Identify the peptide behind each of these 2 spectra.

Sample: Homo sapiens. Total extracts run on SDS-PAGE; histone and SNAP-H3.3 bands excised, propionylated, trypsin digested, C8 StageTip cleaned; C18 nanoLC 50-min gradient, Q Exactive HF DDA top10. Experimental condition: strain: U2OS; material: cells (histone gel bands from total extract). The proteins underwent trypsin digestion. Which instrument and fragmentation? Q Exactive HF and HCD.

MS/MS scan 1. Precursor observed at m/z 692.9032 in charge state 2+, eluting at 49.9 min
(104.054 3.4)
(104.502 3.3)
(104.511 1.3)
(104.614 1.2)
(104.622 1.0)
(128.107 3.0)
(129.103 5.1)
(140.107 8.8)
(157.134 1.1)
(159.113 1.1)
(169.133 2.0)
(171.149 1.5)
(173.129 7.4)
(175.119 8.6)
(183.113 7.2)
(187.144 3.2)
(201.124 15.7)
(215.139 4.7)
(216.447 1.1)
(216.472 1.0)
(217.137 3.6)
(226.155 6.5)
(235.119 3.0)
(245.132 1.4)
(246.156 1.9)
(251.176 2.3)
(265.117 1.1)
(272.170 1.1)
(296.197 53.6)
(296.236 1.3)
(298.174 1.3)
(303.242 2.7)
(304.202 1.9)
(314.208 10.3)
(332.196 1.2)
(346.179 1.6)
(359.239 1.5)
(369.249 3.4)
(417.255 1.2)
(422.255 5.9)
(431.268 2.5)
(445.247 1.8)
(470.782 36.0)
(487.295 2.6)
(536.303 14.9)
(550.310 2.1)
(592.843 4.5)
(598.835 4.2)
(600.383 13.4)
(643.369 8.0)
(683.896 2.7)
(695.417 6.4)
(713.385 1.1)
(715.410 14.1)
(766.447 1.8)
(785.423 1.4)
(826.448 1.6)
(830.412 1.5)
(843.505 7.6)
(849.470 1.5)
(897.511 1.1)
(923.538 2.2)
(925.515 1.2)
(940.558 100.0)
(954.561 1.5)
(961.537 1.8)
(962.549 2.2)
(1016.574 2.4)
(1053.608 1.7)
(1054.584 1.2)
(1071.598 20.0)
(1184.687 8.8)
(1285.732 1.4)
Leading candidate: VTIMPKDIQLAR
Assignment confidence: secure, 99%
Fragment assignments:
m/z 104.054: imm. M
m/z 173.129: a2
m/z 175.119: y1
m/z 183.113: b2-H2O
m/z 187.144: int. TI-CO
m/z 201.124: b2
m/z 215.139: int. TI
m/z 217.137: int. IM-CO
m/z 226.155: int. PK
m/z 245.132: int. IM
m/z 246.156: y2
m/z 296.197: b3-H2O
m/z 314.208: b3
m/z 346.179: int. TIM
m/z 359.239: y3
m/z 417.255: a4
m/z 422.255: y7^2
m/z 445.247: b4
m/z 470.782: y8^2
m/z 487.295: y4
m/z 536.303: y9^2
m/z 592.843: y10^2
m/z 600.383: y5
m/z 643.369: y11^2
m/z 683.896: precursor-H2O^2
m/z 715.410: y6
m/z 785.423: b7
m/z 843.505: y7
m/z 923.538: y8-NH3
m/z 940.558: y8
m/z 1071.598: y9
m/z 1184.687: y10
m/z 1285.732: y11

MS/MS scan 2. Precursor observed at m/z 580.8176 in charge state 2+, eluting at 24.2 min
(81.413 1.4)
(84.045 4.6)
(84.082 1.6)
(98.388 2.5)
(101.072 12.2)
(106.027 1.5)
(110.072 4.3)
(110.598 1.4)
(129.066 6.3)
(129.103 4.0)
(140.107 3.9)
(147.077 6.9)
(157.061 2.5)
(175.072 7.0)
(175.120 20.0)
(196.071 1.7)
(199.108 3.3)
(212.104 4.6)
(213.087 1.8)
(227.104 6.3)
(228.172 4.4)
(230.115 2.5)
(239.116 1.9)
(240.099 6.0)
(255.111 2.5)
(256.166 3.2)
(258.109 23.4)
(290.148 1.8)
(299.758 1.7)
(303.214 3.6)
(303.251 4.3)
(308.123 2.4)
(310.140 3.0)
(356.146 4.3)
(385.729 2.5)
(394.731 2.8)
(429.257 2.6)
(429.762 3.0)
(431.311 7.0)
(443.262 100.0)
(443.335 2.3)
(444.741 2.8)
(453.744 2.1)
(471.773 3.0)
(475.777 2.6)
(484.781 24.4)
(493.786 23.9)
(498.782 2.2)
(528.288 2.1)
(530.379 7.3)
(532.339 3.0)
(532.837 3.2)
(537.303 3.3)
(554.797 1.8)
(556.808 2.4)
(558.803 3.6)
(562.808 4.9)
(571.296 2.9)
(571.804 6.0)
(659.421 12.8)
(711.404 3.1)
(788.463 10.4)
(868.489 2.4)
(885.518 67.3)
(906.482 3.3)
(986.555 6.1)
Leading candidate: SSTPEEVKKR
Assignment confidence: secure, 99%
Fragment assignments:
m/z 84.045: imm. E-H2O
m/z 84.082: imm. K-NH3
m/z 147.077: a2
m/z 157.061: b2-H2O
m/z 175.072: b2
m/z 175.120: y1
m/z 199.108: int. TP
m/z 227.104: int. PE
m/z 228.172: int. VK
m/z 258.109: b3-H2O
m/z 303.214: y2
m/z 356.146: int. PEE
m/z 385.729: y6-H2O^2
m/z 394.731: y6^2
m/z 431.311: y3
m/z 443.262: y7^2
m/z 484.781: y8-H2O^2
m/z 493.786: y8^2
m/z 530.379: y4
m/z 537.303: y9^2
m/z 571.804: precursor-H2O^2
m/z 659.421: y5
m/z 711.404: int. PEEVKK
m/z 788.463: y6
m/z 868.489: y7-NH3
m/z 885.518: y7
m/z 986.555: y8